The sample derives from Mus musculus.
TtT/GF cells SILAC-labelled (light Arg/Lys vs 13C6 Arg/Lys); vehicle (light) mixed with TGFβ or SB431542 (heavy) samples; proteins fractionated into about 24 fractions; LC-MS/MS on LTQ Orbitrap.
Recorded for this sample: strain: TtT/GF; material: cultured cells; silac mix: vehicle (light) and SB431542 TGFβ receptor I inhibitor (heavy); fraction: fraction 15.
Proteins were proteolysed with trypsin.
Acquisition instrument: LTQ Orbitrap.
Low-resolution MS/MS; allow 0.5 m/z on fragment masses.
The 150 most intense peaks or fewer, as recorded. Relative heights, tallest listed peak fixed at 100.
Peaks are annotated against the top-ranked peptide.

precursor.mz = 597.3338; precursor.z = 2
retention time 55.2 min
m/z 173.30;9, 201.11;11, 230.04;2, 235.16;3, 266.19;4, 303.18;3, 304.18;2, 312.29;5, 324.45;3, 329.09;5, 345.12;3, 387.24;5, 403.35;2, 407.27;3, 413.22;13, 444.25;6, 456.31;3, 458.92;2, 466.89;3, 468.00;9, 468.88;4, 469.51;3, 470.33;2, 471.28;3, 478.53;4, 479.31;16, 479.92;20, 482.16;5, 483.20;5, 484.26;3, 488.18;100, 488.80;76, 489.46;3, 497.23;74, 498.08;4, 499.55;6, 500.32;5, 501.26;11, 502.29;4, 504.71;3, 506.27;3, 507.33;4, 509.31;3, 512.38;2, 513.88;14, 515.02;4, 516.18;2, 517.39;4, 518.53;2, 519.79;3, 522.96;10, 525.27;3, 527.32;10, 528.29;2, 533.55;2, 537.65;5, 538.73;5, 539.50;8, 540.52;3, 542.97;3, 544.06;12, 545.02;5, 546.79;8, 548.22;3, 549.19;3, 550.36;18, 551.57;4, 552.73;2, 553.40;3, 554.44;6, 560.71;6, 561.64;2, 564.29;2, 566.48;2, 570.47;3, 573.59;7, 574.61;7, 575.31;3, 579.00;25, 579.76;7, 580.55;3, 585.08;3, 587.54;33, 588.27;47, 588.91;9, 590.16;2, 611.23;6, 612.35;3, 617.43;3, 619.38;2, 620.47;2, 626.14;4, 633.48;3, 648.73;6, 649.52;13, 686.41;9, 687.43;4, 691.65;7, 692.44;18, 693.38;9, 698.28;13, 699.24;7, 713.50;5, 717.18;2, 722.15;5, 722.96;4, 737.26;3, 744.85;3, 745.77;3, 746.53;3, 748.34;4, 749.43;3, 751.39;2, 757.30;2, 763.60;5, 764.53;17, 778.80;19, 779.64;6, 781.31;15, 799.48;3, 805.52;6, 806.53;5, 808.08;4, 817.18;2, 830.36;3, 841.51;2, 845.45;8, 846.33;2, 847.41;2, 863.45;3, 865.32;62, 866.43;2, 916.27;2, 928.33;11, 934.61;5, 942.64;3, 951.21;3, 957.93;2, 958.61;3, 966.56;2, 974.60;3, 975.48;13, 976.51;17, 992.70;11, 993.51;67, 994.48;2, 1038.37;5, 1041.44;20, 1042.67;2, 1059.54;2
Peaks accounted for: 266.19 [y(2) +LK[Label:13C(6)]], 550.36 [y(4) +HF], 649.52 [y(5) +V], 764.53 [y(6) +D], 865.32 [y(7) +T], 993.51 [y(8) +Q], 497.23 [y(8)^2+], 546.79 [y(9)^2+ +V], 201.11 [b(2) +TV], 329.09 [b(3) +Q], 781.31 [b(7)], 928.33 [b(8) +F], 1041.44 [b(9) +L], 975.48 [y(8)-H2O], 976.51 [y(8)-NH3], 488.18 [y(8)-H2O^2+], 527.32 [b(5)-H2O], 413.22 [y(3) or b(4)-NH3], 588.27 [p-H2O^2+], 866.43 [y(7) iso1], 994.48 [y(8) iso1]
Top hit: TVQTDVHFLK[Label:13C(6)] - high
Modified residues: a heavy SILAC label on K10; Chemical formula: C48[13C]6H86N14O16; Calculated monoisotopic mass: 1192.6548 Da; Error: -1.4 ppm; Residues the ladder does not order: none